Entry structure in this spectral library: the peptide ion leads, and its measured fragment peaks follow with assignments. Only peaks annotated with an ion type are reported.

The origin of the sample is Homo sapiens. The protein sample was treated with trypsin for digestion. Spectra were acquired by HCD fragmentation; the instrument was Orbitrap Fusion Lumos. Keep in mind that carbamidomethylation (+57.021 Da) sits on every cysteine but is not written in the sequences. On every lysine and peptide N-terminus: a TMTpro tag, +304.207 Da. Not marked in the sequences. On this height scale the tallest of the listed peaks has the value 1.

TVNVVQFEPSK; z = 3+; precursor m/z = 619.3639
120.081 / 0.08 F immonium, 228.134 / 0.06 internal VQ, 305.214 / 0.09 cleaved tag, 318.206 / 0.17 y3++,
451.319 / 0.22 y1, 505.330 / 0.06 b2, 538.351 / 0.17 y2, 591.378 / 1.00 a3,
601.363 / 0.05 b3-H2O, 635.404 / 0.65 y3, 690.446 / 0.05 a4, 718.441 / 0.48 b4,
764.447 / 0.06 y4, 817.509 / 0.27 b5, 911.514 / 0.06 y5, 945.567 / 0.13 b6
Est. probability: 0.99

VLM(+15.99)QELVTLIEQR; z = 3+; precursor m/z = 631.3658
175.119 / 0.13 y1, 258.108 / 0.22 internal QE, 303.177 / 0.22 y2, 404.282 / 0.30 b1,
432.220 / 0.14 y3, 517.366 / 0.66 b2, 545.304 / 0.35 y4, 658.388 / 0.25 y5,
664.402 / 0.59 b3, 759.435 / 1.00 y6, 858.503 / 0.72 y7, 921.506 / 0.43 b5,
971.587 / 0.46 y8
Est. probability: 0.99

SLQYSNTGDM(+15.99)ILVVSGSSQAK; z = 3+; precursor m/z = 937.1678
305.214 / 0.23 cleaved tag, 320.090 / 0.17 internal GDM(+15.99), 451.319 / 1.00 y1, 522.356 / 0.68 y2,
633.388 / 0.65 b3, 650.415 / 0.23 y3, 737.446 / 0.28 y4, 796.451 / 0.56 b4,
824.475 / 0.26 y5, 881.499 / 0.53 y6, 883.485 / 0.35 b5, 968.531 / 0.76 y7,
997.525 / 0.36 b6, 1067.599 / 0.46 y8, 1098.572 / 0.27 b7, 1166.667 / 0.20 y9,
1270.621 / 0.18 b9, 1271.624 / 0.26 b9 13C, 1417.654 / 0.17 b10
Est. probability: 0.99

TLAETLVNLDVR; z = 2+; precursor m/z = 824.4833
175.119 / 0.32 y1, 274.187 / 1.00 y2, 305.214 / 0.21 cleaved tag, 406.262 / 0.15 b1,
590.383 / 0.11 b3, 719.426 / 0.12 b4, 802.468 / 0.10 b5-H2O, 815.475 / 0.14 parent-H2O++,
820.473 / 0.16 b5, 929.541 / 0.13 y8, 933.557 / 0.17 b6, 1032.625 / 0.12 b7,
1129.621 / 0.12 y10, 1242.703 / 0.16 y11, 1374.779 / 0.28 b10
Est. probability: 0.99

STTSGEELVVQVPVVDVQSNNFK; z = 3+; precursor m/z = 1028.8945
169.133 / 0.08 internal VP-CO, 197.128 / 0.13 internal VP, 228.134 / 0.15 internal VQ, 327.202 / 0.08 internal VVQ,
392.246 / 0.08 b1, 411.223 / 0.19 internal PVVD, 451.319 / 0.25 y1, 510.291 / 0.08 internal PVVDV,
594.341 / 0.14 b3, 598.388 / 0.15 y2, 681.373 / 0.16 b4, 712.430 / 0.11 y3,
738.394 / 0.14 b5, 775.928 / 0.08 y11++, 826.473 / 0.12 y4, 867.437 / 0.24 b6,
913.505 / 0.28 y5, 996.479 / 1.00 b7, 1024.538 / 0.09 y6-NH3, 1041.563 / 0.18 y6,
1109.563 / 0.64 b8, 1140.632 / 0.11 y7, 1208.631 / 0.39 b9, 1255.655 / 0.17 y8,
1307.700 / 0.18 b10, 1435.759 / 0.12 b11, 1533.824 / 0.12 y11-NH3, 1534.825 / 0.16 b12,
1550.846 / 0.52 y11
Est. probability: 0.99